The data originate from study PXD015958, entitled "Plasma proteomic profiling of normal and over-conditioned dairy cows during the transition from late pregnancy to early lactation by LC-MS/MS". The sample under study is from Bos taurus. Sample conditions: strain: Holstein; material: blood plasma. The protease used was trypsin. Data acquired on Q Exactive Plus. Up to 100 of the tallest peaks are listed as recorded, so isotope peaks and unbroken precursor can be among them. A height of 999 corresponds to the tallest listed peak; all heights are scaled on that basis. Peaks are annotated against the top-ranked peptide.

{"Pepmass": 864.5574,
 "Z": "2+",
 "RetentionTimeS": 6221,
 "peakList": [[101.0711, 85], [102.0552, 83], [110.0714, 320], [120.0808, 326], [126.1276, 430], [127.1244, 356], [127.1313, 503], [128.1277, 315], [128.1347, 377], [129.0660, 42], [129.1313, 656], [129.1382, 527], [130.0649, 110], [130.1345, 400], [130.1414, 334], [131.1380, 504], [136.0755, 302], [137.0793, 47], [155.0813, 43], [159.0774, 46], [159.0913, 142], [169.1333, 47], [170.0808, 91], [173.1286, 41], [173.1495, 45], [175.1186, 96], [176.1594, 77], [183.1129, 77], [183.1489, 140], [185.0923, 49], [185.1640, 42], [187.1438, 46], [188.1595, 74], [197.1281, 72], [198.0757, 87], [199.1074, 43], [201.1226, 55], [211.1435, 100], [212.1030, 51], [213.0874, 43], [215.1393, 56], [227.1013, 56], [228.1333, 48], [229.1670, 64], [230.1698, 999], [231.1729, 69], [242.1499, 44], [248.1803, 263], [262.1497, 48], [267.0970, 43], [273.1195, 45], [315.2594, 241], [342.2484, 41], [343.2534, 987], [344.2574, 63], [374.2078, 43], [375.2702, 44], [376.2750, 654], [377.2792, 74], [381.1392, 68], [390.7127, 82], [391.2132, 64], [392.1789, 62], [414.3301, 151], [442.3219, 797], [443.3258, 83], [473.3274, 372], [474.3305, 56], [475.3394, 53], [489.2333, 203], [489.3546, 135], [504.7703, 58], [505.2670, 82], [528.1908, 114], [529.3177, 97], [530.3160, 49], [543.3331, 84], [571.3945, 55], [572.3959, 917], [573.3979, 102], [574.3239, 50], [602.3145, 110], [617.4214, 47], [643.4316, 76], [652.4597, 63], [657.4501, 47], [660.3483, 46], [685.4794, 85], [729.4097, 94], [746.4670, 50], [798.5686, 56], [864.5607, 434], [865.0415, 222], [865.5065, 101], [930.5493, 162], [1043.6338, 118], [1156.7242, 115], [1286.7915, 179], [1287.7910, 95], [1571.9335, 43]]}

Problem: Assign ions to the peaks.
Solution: 376.28 [y1], 572.40 [y3], 685.48 [y4], 798.57 [y5], 1286.79 [y9], 343.25 [b1], 442.32 [b2], 652.46 [b4], 930.55 [b6], 1043.63 [b7], 1156.72 [b8], 315.26 [a1], 414.33 [a2], 864.56 [precursor^2+], 169.13 [internal-VP-CO], 183.15 [internal-PI-CO], 197.13 [internal-VP], 211.14 [internal-PI], 374.21 [internal-PIY], 392.18 [internal-IYD], 489.23 [internal-PIYD], 505.27 [internal-IYDL], 602.31 [internal-PIYDL], 136.08 [immonium Y], 230.17 [whole tag], 126.13 [reporter], 127.12 [reporter], 127.13 [reporter], 128.13 [reporter], 128.13 [reporter], 129.13 [reporter], 129.14 [reporter], 130.13 [reporter], 130.14 [reporter], 131.14 [reporter], 137.08 [immonium Y iso1], 231.17 [whole tag iso1], 344.26 [b1 iso1], 377.28 [y1 iso1], 443.33 [b2 iso1], 573.40 [y3 iso1], 1287.79 [y9 iso1]

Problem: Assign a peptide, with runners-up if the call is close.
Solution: [TMT6plex]-LVPIYDLIPVK[TMT6plex] [secure]

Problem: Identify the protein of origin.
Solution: Complement component C9 (C9, Q3MHN2), residues 478 to 488.

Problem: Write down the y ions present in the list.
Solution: y1, y3, y4, y5 and y9.

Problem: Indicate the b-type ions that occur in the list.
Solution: b1, b2, b4, b6, b7 and b8.

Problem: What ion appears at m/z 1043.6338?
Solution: The ion b7 gives the peak at m/z 1043.6338; it corresponds to the first 7 residues (LVPIYDL), charge 1+.